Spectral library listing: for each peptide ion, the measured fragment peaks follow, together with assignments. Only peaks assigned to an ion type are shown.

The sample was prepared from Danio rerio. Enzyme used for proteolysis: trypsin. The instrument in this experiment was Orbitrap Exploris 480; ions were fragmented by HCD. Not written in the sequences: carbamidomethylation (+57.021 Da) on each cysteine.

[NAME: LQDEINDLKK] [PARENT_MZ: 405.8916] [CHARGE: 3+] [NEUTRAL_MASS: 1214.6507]
129.102   100 <y1-H2O>
130.086   24 <y1-NH3>
147.113   32 <y1>
242.151   19 <b2>
275.208   27 <y2>
343.161   17 <internal-IND>
388.295   16 <y3>
421.243   14 <y7-H2O++>
503.320   20 <y4>
542.790   14 <y9-H2O++>
600.331   16 <y5-NH3>
617.362   67 <y5>
730.447   31 <y6>
Match probability: 99%

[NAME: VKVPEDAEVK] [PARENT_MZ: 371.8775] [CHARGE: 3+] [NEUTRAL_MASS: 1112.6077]
129.102   100 <y1-H2O>
130.086   18 <y1-NH3>
147.113   32 <y1>
228.171   20 <b2>
246.182   22 <y2>
316.115   15 <internal-EDA>
327.240   12 <b3>
342.129   10 <internal-PED>
357.217   12 <y3-H2O>
375.225   6 <y3>
385.193   6 <y7-H2O++>
394.196   13 <y7++>
446.263   17 <y4>
542.213   9 <internal-PEDAE>
561.288   23 <y5>
672.320   7 <y6-H2O>
690.326   8 <y6>
787.383   35 <y7>
Match probability: 99%

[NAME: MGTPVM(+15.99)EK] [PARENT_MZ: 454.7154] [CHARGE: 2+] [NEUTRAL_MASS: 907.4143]
129.102   20 <y1-H2O>
130.086   5 <y1-NH3>
147.113   10 <y1>
159.076   7 <internal-GT>
161.074   9 <a2>
189.069   43 <b2>
197.128   5 <internal-PV>
278.161   5 <y5-CH4SO++>
290.117   20 <b3>
310.160   34 <y5++>
344.165   11 <internal-PVM(+15.99)>
351.679   16 <y6-H2O++>
359.195   7 <y3-CH4SO>
360.683   5 <y6++>
380.190   20 <y7-H2O++>
423.192   22 <y3>
445.710   6 <precursor-H2O++>
458.259   4 <y4-CH4SO>
473.205   8 <internal-PVM(+15.99)E>
522.261   16 <y4>
555.314   47 <y5-CH4SO>
601.303   5 <y5-H2O>
619.312   100 <y5>
656.366   6 <y6-CH4SO>
713.382   20 <y7-CH4SO>
720.360   12 <y6>
759.371   23 <y7-H2O>
777.381   40 <y7>
Match probability: 99%

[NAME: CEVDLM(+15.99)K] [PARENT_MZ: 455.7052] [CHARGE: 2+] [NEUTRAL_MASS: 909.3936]
129.102   69 <y1-H2O>
130.086   24 <y1-NH3>
133.043   79 <a1>
147.113   40 <y1>
230.151   24 <y2-CH4SO>
262.086   100 <a2>
290.081   72 <b2>
294.149   45 <y2>
328.187   15 <internal-VDL>
343.236   23 <y3-CH4SO>
389.149   12 <b3>
407.233   35 <y3>
423.703   11 <precursor-CH4SO++>
458.261   39 <y4-CH4SO>
486.165   16 <b4-H2O>
504.176   21 <b4>
522.259   64 <y4>
557.330   88 <y5-CH4SO>
621.329   82 <y5>
686.372   27 <y6-CH4SO>
732.363   13 <y6-H2O>
750.372   28 <y6>
Match probability: 99%

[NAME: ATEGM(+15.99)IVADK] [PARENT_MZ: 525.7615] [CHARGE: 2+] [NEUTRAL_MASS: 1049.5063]
129.102   73 <y1-H2O>
130.086   21 <y1-NH3>
145.097   90 <a2>
147.113   43 <y1>
155.081   46 <b2-H2O>
173.092   63 <b2>
203.103   35 <internal-TE-CO>
213.088   13 <internal-TE-H2O>
231.100   14 <internal-TE>
262.141   33 <y2>
284.125   13 <b3-H2O>
316.096   37 <internal-EGM(+15.99)-H2O>
333.177   82 <y3>
334.108   14 <internal-EGM(+15.99)>
432.246   66 <y4>
447.194   12 <internal-EGM(+15.99)I>
545.330   33 <y5>
628.368   13 <y6-CH4SO>
685.388   71 <y7-CH4SO>
692.370   15 <y6>
749.386   100 <y7>
814.430   63 <y8-CH4SO>
860.418   18 <y8-H2O>
878.428   84 <y8>
Match probability: 99%